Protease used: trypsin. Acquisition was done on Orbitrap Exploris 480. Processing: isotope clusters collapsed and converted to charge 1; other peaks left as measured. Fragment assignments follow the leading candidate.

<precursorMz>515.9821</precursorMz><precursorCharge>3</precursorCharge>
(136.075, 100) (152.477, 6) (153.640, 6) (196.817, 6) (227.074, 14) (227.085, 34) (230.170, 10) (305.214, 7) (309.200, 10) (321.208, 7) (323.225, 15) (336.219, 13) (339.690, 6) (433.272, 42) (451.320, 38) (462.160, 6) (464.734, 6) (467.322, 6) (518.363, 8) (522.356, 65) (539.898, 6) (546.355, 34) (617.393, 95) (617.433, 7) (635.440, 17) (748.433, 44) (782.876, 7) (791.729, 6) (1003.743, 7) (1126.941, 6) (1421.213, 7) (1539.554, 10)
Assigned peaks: 451.320 = y1; 522.356 = y2; 635.440 = y3; 433.272 = b1; 546.355 = b2; 617.393 = b3; 748.433 = b4; 617.433 = y3-H2O; 518.363 = a2; 136.075 = imm Y; 305.214 = whole tag
Peptide: [+304.2071]-QIAMYLAK[+304.2071] [very high, 99%]
Modified residues: a TMTpro tag on the N-terminus and a TMTpro tag on K8; Error: -0.1 ppm; Explained intensity: 70%; Backbone bonds with an ion: 7 of 7; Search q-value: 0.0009; Residues whose order the peaks leave open: none